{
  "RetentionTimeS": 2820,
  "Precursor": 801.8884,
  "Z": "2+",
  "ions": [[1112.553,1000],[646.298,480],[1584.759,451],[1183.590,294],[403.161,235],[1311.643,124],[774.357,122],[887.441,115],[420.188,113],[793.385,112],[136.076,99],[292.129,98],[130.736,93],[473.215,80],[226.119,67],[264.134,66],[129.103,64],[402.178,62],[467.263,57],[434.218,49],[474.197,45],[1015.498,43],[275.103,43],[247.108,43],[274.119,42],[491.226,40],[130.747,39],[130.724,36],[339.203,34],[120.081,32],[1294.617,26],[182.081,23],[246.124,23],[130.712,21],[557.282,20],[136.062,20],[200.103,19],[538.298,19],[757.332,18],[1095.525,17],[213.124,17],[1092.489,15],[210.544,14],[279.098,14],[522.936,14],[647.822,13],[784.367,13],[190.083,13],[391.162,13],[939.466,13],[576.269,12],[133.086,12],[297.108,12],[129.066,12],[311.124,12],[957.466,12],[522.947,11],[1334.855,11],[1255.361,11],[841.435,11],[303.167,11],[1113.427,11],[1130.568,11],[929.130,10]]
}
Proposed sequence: QYQAPQLQPDRMQ
Est. probability: 99%
Runners-up: none found
Matched intensity: 73%
Cleavages seen: 8 of 12
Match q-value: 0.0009
Ion assignments: 1112.553 (y9) | 646.298 (y5) | 1183.590 (y10) | 403.161 (b3-NH3) | 1311.643 (y11) | 774.357 (y6) | 887.441 (y7) | 420.188 (b3) | 136.076 (immonium Y) | 292.129 (b2) | 473.215 (b4-H2O) | 226.119 (int PQ) | 264.134 (a2) | 402.178 (b3-H2O) | 467.263 (int PQLQ) | 434.218 (y3) | 474.197 (b4-NH3) | 1015.498 (y8) | 275.103 (b2-NH3) | 274.119 (b2-H2O) | 491.226 (b4) | 339.203 (int PQL) | 1294.617 (y11-NH3) | 200.103 (int QA) | 757.332 (y6-NH3) | 1095.525 (y9-NH3) | 939.466 (b8-H2O) | 129.066 (y1-H2O)

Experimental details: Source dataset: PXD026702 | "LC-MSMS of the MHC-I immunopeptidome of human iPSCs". Source organism: Homo sapiens. Enzyme field: none; sample not digested. Acquisition instrument: Q Exactive HF.